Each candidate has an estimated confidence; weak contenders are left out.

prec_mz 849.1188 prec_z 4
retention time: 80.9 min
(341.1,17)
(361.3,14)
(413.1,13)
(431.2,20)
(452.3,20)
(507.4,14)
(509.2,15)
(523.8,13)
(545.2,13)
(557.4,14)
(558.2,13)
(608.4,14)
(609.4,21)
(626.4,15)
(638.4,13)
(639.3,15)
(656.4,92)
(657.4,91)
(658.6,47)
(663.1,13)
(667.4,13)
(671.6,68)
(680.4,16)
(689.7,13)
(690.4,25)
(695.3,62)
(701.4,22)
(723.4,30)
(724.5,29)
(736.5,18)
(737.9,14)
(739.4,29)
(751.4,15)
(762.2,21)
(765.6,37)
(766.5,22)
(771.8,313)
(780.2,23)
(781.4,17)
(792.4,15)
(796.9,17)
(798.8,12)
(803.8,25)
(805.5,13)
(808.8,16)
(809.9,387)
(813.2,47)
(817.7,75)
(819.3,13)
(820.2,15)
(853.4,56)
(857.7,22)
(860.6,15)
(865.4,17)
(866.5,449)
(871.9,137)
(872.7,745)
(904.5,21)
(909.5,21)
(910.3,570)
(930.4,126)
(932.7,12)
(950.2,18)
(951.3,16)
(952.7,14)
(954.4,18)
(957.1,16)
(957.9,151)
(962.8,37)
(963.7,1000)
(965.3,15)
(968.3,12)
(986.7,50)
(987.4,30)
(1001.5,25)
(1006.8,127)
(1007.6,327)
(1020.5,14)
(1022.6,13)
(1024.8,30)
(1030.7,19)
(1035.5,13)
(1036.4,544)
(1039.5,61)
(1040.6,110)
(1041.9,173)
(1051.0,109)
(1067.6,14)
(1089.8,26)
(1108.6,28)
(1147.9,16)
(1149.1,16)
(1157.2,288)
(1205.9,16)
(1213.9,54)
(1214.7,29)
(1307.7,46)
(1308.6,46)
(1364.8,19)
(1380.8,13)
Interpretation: AGC[Carbamidomethyl]SMC[Carbamidomethyl]LGMNPDQLKPYERC[Carbamidomethyl]ASTSNRNFE 0.98
Molecular formula: C137H217N43O48S5; Calculated monoisotopic mass: 3392.4465 Da; Error: -0.1 ppm; Matched intensity: 15%; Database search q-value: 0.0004; Source protein: 3-isopropylmalate dehydratase (leu2, O14289); Position in protein: 418-446; Stretches of unproven order: A1-S4, M5-L7, G8-M9, P11-D12, K15-E29
Assignments: [(930.4, "y15 2+"), (986.7, "y16 2+"), (1051.0, "y17 2+"), (771.8, "y19 3+"), (1213.9, "y20 2+"), (1307.7, "y22 2+"), (1006.8, "y25 3+"), (780.2, "b7"), (762.2, "b7-H2O"), (871.9, "b16-H2O 2+"), (1041.9, "y17-H2O 2+ or y17-NH3 2+")]

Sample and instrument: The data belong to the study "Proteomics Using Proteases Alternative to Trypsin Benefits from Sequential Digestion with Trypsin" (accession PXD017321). The sample was obtained from Schizosaccharomyces pombe OY26. Recorded for this sample: strain: oy26; material: whole cell lysate; extract: in-gel digest with GluC. Cleavage enzyme: Glu-C. Spectra were acquired by CID fragmentation; the instrument was LTQ Orbitrap Elite. Fragments were measured at unit resolution, so match them within 0.5 m/z.